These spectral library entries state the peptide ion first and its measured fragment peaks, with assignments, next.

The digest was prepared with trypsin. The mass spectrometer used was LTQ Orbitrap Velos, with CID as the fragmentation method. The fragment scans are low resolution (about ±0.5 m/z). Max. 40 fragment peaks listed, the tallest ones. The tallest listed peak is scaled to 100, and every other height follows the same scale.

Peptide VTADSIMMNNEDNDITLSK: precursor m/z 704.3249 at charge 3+
448.3 30 y4
523.4 19
533.8 19
569.4 17
574.6 23 y10^2
587.3 46 b6
588.5 26
589.6 24
590.5 20
603.9 43 b11^2
632.0 45 y11^2
638.1 29
676.5 21 y6
677.6 16
682.3 20
686.6 52
687.5 38
688.6 39
689.4 22
692.9 92
695.1 44
718.3 26 b7 or b13^2
745.7 24
754.2 25
763.1 100 y13^2
764.0 20
790.3 25 y7
832.6 25 b15^2
833.4 19
849.3 26 b8
882.7 18
905.5 59 y8
906.5 24 y8 13C
930.6 28 b17-H2O^2
931.6 17
947.7 41
956.2 39 y17^2
963.4 19 b9
983.3 22 b18^2
1066.7 30
ID confidence: 99%

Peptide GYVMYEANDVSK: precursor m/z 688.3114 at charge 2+
221.1 7 b2
275.1 6
320.1 27 b3
448.3 9 y4
451.2 12 b4
528.8 8 y9^2
562.3 24 y5
569.5 7 y10-H2O^2
574.4 11
578.2 30 y10^2
586.1 14
614.2 32 b5
633.4 33 y6
643.4 7
652.5 6
655.6 7
665.6 8
669.6 21
670.5 41
671.4 13
672.6 7
676.4 7
678.6 33
679.5 27
743.4 22 b6
744.4 7
762.4 60 y7
763.5 9 y7 13C
814.3 19 b7
875.5 23
908.5 8 y8-NH3
925.4 100 y8
926.5 15 y8 13C
928.4 8 b8
946.6 10
1056.5 75 y9
1057.5 16 y9 13C
1142.6 17 b10
1155.6 12 y10
1229.7 11 b11
ID confidence: 99%

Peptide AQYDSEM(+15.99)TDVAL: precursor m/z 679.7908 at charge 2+
444.3 11
476.4 8
518.4 8 y5
532.4 10
564.9 18
572.4 14
573.7 8
578.8 32
580.4 26
605.2 37
614.2 100
634.2 13
640.5 13
651.3 21
652.7 10
661.6 43
662.5 20
665.4 30 y6
667.8 12
670.1 28
670.9 65 parent-H2O^2
694.3 9 b6
718.4 23
831.5 8
841.3 14 b7
858.5 13
871.6 8
911.7 15
915.6 11
926.6 9
942.5 8 b8
958.6 14
959.6 8
986.6 9
1045.5 9
1057.4 16 b9
1138.5 14 b10-H2O
1146.6 19
1156.5 62 b10
1227.5 20 b11
ID confidence: 99%